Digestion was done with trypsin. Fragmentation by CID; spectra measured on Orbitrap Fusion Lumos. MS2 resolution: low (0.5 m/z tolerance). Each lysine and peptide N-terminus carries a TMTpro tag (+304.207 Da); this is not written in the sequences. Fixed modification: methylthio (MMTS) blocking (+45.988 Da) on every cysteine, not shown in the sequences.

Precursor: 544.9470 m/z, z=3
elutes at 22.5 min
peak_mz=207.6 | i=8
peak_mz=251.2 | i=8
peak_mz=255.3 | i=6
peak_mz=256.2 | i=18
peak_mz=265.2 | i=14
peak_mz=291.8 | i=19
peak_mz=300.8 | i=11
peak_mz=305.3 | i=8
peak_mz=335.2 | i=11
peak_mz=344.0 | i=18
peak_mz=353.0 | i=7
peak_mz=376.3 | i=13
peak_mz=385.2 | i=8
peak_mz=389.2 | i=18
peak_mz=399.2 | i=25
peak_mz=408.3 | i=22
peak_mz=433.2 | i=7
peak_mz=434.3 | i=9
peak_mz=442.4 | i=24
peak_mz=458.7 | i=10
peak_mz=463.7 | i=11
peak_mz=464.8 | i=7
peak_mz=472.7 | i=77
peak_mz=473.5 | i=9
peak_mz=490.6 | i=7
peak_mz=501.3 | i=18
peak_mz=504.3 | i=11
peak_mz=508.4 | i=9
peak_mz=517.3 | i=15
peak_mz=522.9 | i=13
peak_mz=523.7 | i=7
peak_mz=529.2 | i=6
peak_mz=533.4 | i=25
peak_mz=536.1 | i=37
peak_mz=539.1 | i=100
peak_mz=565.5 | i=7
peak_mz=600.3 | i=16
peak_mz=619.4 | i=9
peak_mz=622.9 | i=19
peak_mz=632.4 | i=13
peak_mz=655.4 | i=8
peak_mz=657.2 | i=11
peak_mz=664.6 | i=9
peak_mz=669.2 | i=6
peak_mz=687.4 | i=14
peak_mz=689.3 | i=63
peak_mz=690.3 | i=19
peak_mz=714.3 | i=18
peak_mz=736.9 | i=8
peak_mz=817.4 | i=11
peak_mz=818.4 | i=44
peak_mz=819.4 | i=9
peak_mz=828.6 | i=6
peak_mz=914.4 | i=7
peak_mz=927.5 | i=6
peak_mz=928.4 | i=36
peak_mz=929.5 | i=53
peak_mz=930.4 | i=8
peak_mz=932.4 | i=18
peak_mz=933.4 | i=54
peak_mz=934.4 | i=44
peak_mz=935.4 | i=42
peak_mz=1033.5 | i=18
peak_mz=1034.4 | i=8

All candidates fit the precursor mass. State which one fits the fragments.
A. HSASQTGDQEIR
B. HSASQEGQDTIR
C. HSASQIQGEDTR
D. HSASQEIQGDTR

Candidate B, HSASQEGQDTIR.

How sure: confident, 99%
Identified fragments:
265.2: b2²⁺
300.8: b3²⁺
389.2: y3
408.3: b5²⁺
442.4: b1
472.7: b6²⁺
501.3: b7²⁺ or a2
504.3: y4
508.4: y9-H2O²⁺
517.3: y9²⁺
529.2: b2
539.1: precursor-H2O³⁺
565.5: b8²⁺
600.3: b3
622.9: b9²⁺
632.4: y5
664.6: b10-H2O²⁺
687.4: b4
689.3: y6
690.3: y6+i
818.4: y7
819.4: y7+i
927.5: b6-NH3
1033.5: y9
1034.4: y9+i